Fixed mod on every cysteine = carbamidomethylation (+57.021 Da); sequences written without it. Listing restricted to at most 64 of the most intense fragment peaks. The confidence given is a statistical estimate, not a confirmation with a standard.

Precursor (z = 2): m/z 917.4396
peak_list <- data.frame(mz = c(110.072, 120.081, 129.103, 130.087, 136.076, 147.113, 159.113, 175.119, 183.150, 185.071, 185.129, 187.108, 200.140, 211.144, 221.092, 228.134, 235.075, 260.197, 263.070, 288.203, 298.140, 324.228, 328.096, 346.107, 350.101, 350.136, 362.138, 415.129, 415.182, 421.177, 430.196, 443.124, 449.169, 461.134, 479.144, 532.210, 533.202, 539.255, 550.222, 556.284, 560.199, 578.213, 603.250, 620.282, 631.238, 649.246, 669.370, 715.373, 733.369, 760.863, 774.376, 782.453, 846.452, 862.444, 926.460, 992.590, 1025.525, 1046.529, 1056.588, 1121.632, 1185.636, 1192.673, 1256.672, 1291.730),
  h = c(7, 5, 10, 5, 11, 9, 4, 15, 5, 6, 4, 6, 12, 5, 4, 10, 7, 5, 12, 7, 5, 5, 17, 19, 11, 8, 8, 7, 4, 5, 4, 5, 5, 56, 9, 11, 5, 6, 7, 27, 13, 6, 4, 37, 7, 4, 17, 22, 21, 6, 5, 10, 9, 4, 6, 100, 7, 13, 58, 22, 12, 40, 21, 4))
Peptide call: ESM[+15.9949]DVAEPIILPNM[+15.9949]SR
Estimated confidence: high, 99%
Modifications: oxidation on M3 and oxidation on M14; Calculated mass: 1832.8648 Da; Bond coverage: 8 of 15; Protein: SFRICE_014130 (LOC118280960, A0A2H1WE80); Residues: 141-156; Taxon: Spodoptera frugiperda; Observed mass: 1832.865 Da
Fragment assignments: 992.590 y9-CH4SO | 1056.588 y9 | 461.134 b4-H2O | 1192.673 y11-CH4SO | 620.282 y5 | 556.284 y5-CH4SO | 1121.632 y10-CH4SO | 733.369 y6 | 1256.672 y11 | 346.107 b3-H2O | 669.370 y12-H2O²⁺ | 175.119 y1 | 560.199 b5-H2O | 1185.636 y10 | 350.101 internal SM[+15.9949]D | 782.453 y7-CH4SO | 846.452 y7 | 479.144 b4 | 362.138 internal M[+15.9949]DV | 550.222 a5 | 631.238 b6-H2O | 578.213 b5 | 449.169 internal SM[+15.9949]DV | 298.140 internal AEP | 324.228 internal PII | 603.250 y5-NH3 | 649.246 b6 | 1291.730 y12-CH4SO | 415.182 internal DVAE

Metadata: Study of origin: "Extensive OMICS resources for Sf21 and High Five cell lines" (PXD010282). The study covers Spodoptera frugiperda and Trichoplusia ni. Experimental condition: strain: Sf21; material: cells; extract: tryptic peptides, high pH reversed-phase prefractionated; method: MaxQuant Andromeda peak list, HCD FTMS. Enzymatic digestion was performed using trypsin. The software merged each recognised isotope cluster into one peak at charge 1.